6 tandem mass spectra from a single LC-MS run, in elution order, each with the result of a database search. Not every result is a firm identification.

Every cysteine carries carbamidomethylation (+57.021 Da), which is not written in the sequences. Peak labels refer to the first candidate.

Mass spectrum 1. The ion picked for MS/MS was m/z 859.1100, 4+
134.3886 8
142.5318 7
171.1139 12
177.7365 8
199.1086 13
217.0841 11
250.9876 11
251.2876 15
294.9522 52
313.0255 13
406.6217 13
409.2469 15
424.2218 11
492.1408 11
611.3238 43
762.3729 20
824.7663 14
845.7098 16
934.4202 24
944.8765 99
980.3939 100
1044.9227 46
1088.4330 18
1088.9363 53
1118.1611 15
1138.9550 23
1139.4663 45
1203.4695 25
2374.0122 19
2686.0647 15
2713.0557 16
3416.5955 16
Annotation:
- y6, 762.3729
- y8, 934.4202
- y16++, 944.8765
- y17++, 980.3939
- y18++, 1044.9227
- y19++, 1088.4330
- y20++, 1138.9550
- y21++, 1203.4695
- b2, 199.1086
- b4, 409.2469
- b6, 611.3238
- a2, 171.1139
- internal SE, 217.0841
- y20++ isotope, 1139.4663
Interpretation: PTPLMANDSTETSEAGEEEEDHEGDSENKER (confidence 90%)
PTMs: none; Error: +2.6 ppm; Explained intensity: 61%; Backbone bonds with an ion: 11 of 30; Precursor neutral mass: 3432.411 Da

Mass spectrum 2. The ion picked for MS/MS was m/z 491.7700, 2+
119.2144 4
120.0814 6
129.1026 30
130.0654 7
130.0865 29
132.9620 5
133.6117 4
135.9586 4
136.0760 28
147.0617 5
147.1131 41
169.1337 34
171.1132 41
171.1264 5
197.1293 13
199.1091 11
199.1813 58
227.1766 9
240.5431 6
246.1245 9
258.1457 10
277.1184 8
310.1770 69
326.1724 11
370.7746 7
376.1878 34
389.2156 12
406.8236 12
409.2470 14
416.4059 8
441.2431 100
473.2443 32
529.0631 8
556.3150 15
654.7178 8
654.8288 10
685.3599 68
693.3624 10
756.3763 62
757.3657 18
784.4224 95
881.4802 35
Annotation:
- y1, 147.1131
- y2, 310.1770
- y3, 409.2470
- y4, 556.3150
- y5, 685.3599
- y6, 784.4224
- y7, 881.4802
- y7++, 441.2431
- b2, 199.1091
- y1-H2O, 129.1026
- y1-NH3, 130.0865
- a2, 171.1132
- internal PV-CO, 169.1337
- internal PV, 197.1293
- internal EF, 277.1184
- internal PVE, 326.1724
- internal VEF, 376.1878
- internal PVEF, 473.2443
- immonium F, 120.0814
- immonium Y, 136.0760
Interpretation: TPVEFVYK (confidence 99%)
PTMs: none; Error: +8.5 ppm; Explained intensity: 72%; Backbone bonds with an ion: 7 of 7; Precursor neutral mass: 981.525 Da

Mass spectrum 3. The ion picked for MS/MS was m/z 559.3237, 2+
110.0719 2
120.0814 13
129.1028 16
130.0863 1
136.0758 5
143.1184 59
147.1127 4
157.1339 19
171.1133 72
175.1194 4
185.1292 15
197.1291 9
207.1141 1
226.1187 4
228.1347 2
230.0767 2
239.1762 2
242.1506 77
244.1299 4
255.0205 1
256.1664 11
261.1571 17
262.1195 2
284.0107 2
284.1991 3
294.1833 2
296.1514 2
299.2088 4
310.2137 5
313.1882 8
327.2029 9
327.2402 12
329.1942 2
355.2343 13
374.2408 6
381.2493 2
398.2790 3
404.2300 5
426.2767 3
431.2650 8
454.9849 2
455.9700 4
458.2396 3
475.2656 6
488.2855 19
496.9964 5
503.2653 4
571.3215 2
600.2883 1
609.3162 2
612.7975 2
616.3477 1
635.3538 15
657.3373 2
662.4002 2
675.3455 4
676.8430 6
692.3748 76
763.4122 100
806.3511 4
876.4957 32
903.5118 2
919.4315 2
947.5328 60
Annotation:
- y1, 147.1127
- y2, 261.1571
- y3, 374.2408
- y4, 431.2650
- y5, 488.2855
- y6, 635.3538
- y7, 692.3748
- y8, 763.4122
- y9, 876.4957
- b2, 242.1506
- b3, 355.2343
- b4, 426.2767
- y1-H2O, 129.1028
- y1-NH3, 130.0863
- y2-NH3, 244.1299
- y7-NH3, 675.3455
- a3, 327.2402
- a4, 398.2790
- internal GL-CO, 143.1184
- internal LA-CO, 157.1339
- internal GL, 171.1133
- internal LA, 185.1292
- internal LN, 228.1347
- internal GFG, 262.1195
- internal VLA, 284.1991
- immonium F, 120.0814
Interpretation: [Carbamyl]-VVLAGFGGLNK (confidence 99%)
PTMs: carbamylation on the N-terminus; Error: +3.3 ppm; Explained intensity: 76%; Backbone bonds with an ion: 9 of 10; Precursor neutral mass: 1116.633 Da

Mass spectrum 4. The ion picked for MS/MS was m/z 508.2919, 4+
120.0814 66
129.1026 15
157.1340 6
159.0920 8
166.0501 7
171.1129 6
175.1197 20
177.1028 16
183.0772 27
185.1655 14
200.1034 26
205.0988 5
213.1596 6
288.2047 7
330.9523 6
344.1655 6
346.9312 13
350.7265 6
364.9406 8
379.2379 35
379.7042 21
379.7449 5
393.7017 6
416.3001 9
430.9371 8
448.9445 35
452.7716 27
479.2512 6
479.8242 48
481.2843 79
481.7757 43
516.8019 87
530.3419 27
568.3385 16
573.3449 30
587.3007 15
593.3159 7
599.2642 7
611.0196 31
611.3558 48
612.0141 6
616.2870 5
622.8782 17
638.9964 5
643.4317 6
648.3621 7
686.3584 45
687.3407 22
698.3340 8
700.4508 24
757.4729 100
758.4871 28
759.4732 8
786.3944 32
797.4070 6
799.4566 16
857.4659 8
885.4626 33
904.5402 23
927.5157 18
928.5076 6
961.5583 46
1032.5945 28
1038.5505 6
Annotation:
- y1, 175.1197
- y2, 288.2047
- y3, 416.3001
- y4, 530.3419
- y5, 643.4317
- y6, 700.4508
- y6++, 350.7265
- y7, 757.4729
- y7++, 379.2379
- y8, 904.5402
- y8++, 452.7716
- y9, 961.5583
- y9++, 481.2843
- y10, 1032.5945
- y10++, 516.8019
- y11++, 573.3449
- y12++, 622.8782
- y17+++, 611.0196
- b2, 200.1034
- b5, 616.2870
- b6++, 344.1655
- b7, 786.3944
- b7++, 393.7017
- b8, 885.4626
- b18++, 928.5076
- b2-NH3, 183.0772
- b5-NH3, 599.2642
- a8, 857.4659
- internal AV, 171.1129
- internal GF-CO, 177.1028
- internal VL-CO, 185.1655
- internal GF, 205.0988
- internal VL, 213.1596
- immonium F, 120.0814
- y17+++ isotope, 611.3558
Interpretation: AQEMRAVVLAGFGGLNKLR (confidence 99%)
PTMs: none; Error: +6.4 ppm; Explained intensity: 67%; Backbone bonds with an ion: 15 of 18; Precursor neutral mass: 2029.138 Da

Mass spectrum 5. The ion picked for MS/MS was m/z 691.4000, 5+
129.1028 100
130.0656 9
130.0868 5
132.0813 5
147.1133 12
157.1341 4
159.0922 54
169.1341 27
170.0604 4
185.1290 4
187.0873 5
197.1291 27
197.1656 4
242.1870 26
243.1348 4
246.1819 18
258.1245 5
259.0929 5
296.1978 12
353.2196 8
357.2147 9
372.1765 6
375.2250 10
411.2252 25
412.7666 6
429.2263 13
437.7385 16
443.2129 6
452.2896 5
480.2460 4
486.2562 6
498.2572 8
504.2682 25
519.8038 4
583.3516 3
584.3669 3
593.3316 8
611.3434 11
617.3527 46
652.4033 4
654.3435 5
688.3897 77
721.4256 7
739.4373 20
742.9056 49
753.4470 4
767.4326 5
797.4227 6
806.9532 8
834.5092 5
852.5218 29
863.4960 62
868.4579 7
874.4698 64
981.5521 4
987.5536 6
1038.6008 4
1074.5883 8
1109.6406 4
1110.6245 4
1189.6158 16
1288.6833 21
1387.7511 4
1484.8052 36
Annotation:
- y1, 147.1133
- y2, 246.1819
- y3, 375.2250
- y4, 504.2682
- y5, 617.3527
- y6, 688.3897
- y7, 874.4698
- y7++, 437.7385
- y8, 987.5536
- y9, 1074.5883
- y10, 1189.6158
- y11, 1288.6833
- y12, 1387.7511
- y13, 1484.8052
- y13++, 742.9056
- y14++, 806.9532
- y15++, 863.4960
- y1-H2O, 129.1028
- y1-NH3, 130.0868
- y3-H2O, 357.2147
- y4-H2O, 486.2562
- y7-NH3++, 429.2263
- internal AL-CO, 157.1341
- internal PV-CO, 169.1341
- internal AL, 185.1290
- internal PV, 197.1291
- internal KL, 242.1870
- internal LE, 243.1348
- internal WA, 258.1245
- internal EE, 259.0929
- internal PVV, 296.1978
- internal LEE, 372.1765
- internal PVVD, 411.2252
- internal ALEE, 443.2129
- internal PVVDS, 498.2572
- internal PVVDSL, 611.3434
- immonium W, 159.0922
Interpretation: RGVVEKLIGLYN[Deamidated]QKKIKPVVDSLWALEEVK (confidence 40%); or RGVVEKLIGLYNQKKIKPVVDSLWALEEVK selected as M+1 (confidence 30%); or RGVVEKLIGLYNQ[Deamidated]KKIKPVVDSLWALEEVK (confidence 20%)
Precursor neutral mass: 3451.964 Da

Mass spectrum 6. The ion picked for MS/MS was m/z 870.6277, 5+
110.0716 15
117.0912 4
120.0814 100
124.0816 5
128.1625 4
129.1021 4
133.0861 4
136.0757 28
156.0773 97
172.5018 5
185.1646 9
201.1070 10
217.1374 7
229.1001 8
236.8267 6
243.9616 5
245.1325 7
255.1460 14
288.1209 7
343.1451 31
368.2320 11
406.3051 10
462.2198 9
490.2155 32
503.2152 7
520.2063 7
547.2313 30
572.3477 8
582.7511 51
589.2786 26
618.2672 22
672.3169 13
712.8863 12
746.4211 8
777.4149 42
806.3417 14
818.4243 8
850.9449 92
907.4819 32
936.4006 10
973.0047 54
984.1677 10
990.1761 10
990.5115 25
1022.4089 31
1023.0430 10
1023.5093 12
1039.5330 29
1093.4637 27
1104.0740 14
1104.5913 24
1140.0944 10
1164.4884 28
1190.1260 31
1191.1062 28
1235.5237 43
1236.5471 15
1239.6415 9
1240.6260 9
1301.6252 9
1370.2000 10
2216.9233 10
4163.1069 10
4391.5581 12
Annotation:
- y1, 156.0773
- y2, 255.1460
- y3, 368.2320
- y13++, 712.8863
- y14++, 777.4149
- y15++, 850.9449
- y16++, 907.4819
- y17++, 973.0047
- y19++, 1104.0740
- y21++, 1190.1260
- y22++, 1239.6415
- y24++, 1370.2000
- b7, 806.3417
- b9, 1022.4089
- b10, 1093.4637
- b11, 1164.4884
- b12, 1235.5237
- internal PM-CO, 201.1070
- internal ML-CO, 217.1374
- internal PM, 229.1001
- internal ML, 245.1325
- internal SEA, 288.1209
- internal PMN, 343.1451
- internal FPMN, 490.2155
- internal PMNFV, 589.2786
- immonium H, 110.0716
- immonium F, 120.0814
- immonium Y, 136.0757
Interpretation: IPDDMSFSEAAAFPMNFVTAYVMLFEVANLREGMSVLVH (confidence 90%)
PTMs: none; Error: +7.0 ppm; Explained intensity: 65%; Backbone bonds with an ion: 17 of 38; Precursor neutral mass: 4348.102 Da

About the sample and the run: The origin of the sample is Homo sapiens. These are HCD spectra.